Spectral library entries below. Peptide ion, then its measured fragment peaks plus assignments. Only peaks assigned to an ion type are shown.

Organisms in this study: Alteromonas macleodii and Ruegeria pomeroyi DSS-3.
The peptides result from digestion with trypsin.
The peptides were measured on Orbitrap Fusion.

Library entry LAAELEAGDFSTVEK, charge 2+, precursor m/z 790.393
```
[157.133] 414 (a2)
[173.092] 181 (AE-CO internal)
[185.128] 1000 (b2)
[201.087] 652 (AE internal)
[215.139] 165 (EL-CO internal)
[243.133] 323 (EL internal)
[244.092] 147 (AGD internal)
[256.165] 587 (b3)
[258.145] 191 (y2-H2O)
[272.124] 444 (AAE internal)
[276.155] 201 (y2)
[314.170] 398 (AEL internal)
[357.213] 273 (y3-H2O)
[367.198] 92 (b4-H2O)
[375.223] 172 (y3)
[385.207] 549 (b4)
[443.215] 103 (AELE internal)
[470.298] 130 (a5)
[476.272] 198 (y4)
[498.291] 96 (b5)
[563.303] 231 (y5)
[710.371] 320 (y6)
[825.396] 151 (y7)
[882.419] 773 (y8)
[953.455] 979 (y9)
[1064.493] 213 (y10-H2O)
[1082.498] 834 (y10)
[1195.581] 542 (y11)
[1324.627] 175 (y12)
[1395.672] 162 (y13)
```
Confidence: 0.99

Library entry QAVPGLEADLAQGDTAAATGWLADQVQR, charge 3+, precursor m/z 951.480
```
[155.081] 155 (PG internal)
[159.091] 252 (Imm-W)
[172.108] 113 (a2)
[175.118] 337 (y1)
[182.092] 53 (b2-H2O)
[200.102] 509 (b2)
[244.129] 107 (TAA internal)
[268.165] 159 (AVP internal)
[271.176] 113 (a3)
[281.161] 161 (b3-H2O)
[282.142] 195 (b3-NH3)
[299.171] 1000 (b3)
[303.176] 220 (y2)
[315.130] 56 (ADQ internal)
[397.207] 250 (PGLE internal)
[402.245] 129 (y3)
[468.245] 131 (PGLEA internal)
[513.275] 60 (y4-NH3)
[530.304] 379 (y4)
[566.329] 93 (b6)
[583.271] 333 (PGLEAD internal)
[645.332] 292 (y5)
[695.370] 53 (b7)
[716.368] 728 (y6)
[829.453] 507 (y7)
[863.420] 52 (b9-H2O)
[881.426] 65 (b9)
[994.516] 99 (b10)
[1015.533] 340 (y8)
[1065.555] 113 (b11)
[1072.555] 701 (y9)
[1155.585] 60 (y10-H2O)
[1173.598] 547 (y10)
[1244.642] 317 (y11)
[1315.670] 255 (y12)
[1386.713] 61 (y13)
[1487.748] 54 (y14)
```
Confidence: 0.99

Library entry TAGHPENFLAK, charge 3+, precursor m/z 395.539
```
[155.081] 33 (b2-H2O)
[173.092] 138 (b2)
[200.139] 71 (y2-H2O)
[201.123] 47 (y2-NH3)
[218.149] 346 (y2)
[266.124] 543 (AGH internal)
[331.233] 128 (y3)
[339.177] 77 (a4)
[341.145] 331 (PEN internal)
[367.171] 62 (b4)
[375.201] 97 (NFL internal)
[391.159] 45 (ENF internal)
[409.723] 113 (y7++)
[478.252] 93 (y8++)
[478.305] 58 (y4)
[488.213] 276 (PENF internal)
[506.763] 38 (y9++)
[542.283] 126 (y10++)
[592.345] 126 (y5)
[601.297] 127 (PENFL internal)
[672.335] 80 (PENFLA internal)
[707.309] 70 (b7)
[721.387] 109 (y6)
[800.428] 34 (y7-H2O)
[801.415] 45 (y7-NH3)
[818.439] 1000 (y7)
[854.377] 61 (b8)
```
Confidence: 0.99

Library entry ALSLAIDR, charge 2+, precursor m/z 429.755
```
[157.107] 18 (y1-H2O)
[157.133] 762 (a2)
[158.092] 49 (y1-NH3)
[173.128] 221 (LS-CO internal)
[175.119] 406 (y1)
[183.112] 40 (LS-H2O internal)
[185.128] 286 (b2)
[201.123] 282 (LS internal)
[229.117] 47 (ID internal)
[244.165] 123 (a3)
[254.150] 126 (b3-H2O)
[272.160] 203 (b3)
[273.119] 96 (y2-NH3)
[290.145] 56 (y2)
[300.156] 23 (AID internal)
[367.233] 15 (b4-H2O)
[386.203] 43 (y3-NH3)
[403.229] 155 (y3)
[474.267] 538 (y4)
[587.350] 203 (y5)
[656.375] 33 (y6-H2O)
[674.382] 1000 (y6)
[787.465] 43 (y7)
```
Confidence: 0.99